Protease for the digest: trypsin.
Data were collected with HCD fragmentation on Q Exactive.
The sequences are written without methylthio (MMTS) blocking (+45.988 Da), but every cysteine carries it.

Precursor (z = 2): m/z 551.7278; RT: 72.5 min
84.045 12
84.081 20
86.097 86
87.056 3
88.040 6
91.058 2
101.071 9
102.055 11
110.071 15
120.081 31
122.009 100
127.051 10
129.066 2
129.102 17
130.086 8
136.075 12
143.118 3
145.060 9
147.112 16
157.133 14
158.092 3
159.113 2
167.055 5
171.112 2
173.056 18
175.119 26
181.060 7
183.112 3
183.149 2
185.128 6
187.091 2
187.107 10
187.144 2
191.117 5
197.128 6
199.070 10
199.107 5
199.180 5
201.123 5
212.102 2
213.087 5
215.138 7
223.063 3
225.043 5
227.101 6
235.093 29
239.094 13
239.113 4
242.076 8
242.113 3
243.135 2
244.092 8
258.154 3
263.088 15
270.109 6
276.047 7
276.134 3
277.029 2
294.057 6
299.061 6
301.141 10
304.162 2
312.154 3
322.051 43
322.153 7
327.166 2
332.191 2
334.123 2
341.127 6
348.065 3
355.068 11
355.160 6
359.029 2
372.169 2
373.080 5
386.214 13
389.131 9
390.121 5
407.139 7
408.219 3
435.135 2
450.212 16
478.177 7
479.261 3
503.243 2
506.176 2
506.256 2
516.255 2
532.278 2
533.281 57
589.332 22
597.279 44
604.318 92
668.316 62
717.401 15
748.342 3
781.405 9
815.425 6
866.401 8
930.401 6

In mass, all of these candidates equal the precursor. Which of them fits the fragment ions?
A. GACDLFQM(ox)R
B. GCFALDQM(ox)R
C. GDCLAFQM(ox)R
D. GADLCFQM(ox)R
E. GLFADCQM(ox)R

GDCLAFQM(ox)R, option C.

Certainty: high, 99%
Peak identities:
* 84.045 = imm(Q-NH3)
* 86.097 = imm(L/I)
* 88.040 = imm(D)
* 101.071 = imm(Q)
* 120.081 = imm(F)
* 145.060 = a2
* 158.092 = y1-NH3
* 173.056 = b2
* 175.119 = y1
* 258.154 = y2-CH4SO
* 294.057 = a3
* 322.051 = b3
* 322.153 = y2
* 334.123 = CLA internal
* 386.214 = y3-CH4SO
* 407.139 = a4
* 435.135 = b4
* 450.212 = y3
* 478.177 = a5
* 506.176 = b5
* 533.281 = y4-CH4SO
* 597.279 = y4
* 604.318 = y5-CH4SO
* 668.316 = y5
* 717.401 = y6-CH4SO
* 781.405 = y6
* 866.401 = y7-CH4SO
* 930.401 = y7